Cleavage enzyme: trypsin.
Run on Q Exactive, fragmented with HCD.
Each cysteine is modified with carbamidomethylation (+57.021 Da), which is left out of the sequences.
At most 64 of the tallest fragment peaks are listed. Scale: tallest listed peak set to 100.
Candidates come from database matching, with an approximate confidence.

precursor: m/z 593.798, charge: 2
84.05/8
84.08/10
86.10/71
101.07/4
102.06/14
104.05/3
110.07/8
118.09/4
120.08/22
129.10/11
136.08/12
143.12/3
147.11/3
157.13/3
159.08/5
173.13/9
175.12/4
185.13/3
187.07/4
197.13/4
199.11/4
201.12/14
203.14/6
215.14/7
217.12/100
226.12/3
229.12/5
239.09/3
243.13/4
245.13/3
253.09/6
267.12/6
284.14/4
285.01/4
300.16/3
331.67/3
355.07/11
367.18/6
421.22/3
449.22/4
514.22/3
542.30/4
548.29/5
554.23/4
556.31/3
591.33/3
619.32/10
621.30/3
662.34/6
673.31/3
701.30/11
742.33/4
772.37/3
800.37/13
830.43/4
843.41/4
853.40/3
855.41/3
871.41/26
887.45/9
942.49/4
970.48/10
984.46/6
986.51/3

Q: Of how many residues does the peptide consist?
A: 11 residues.

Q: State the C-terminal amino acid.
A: That is threonine (T).

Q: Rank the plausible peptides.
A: DHPFGFVAVPT
Probability correct: 99%

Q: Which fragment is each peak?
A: 102.06 -> y1-H2O | 110.07 -> imm. H | 120.08 -> imm. F | 197.13 -> internal VP | 199.11 -> y2-H2O | 217.12 -> y2 | 245.13 -> internal PF | 253.09 -> b2 | 449.22 -> internal PFGF | 548.29 -> internal PFGFV | 554.23 -> b5 | 619.32 -> internal PFGFVA | 673.31 -> a6 | 701.30 -> b6 | 772.37 -> a7 | 800.37 -> b7 | 843.41 -> a8 | 853.40 -> b8-H2O | 871.41 -> b8 | 942.49 -> a9 | 970.48 -> b9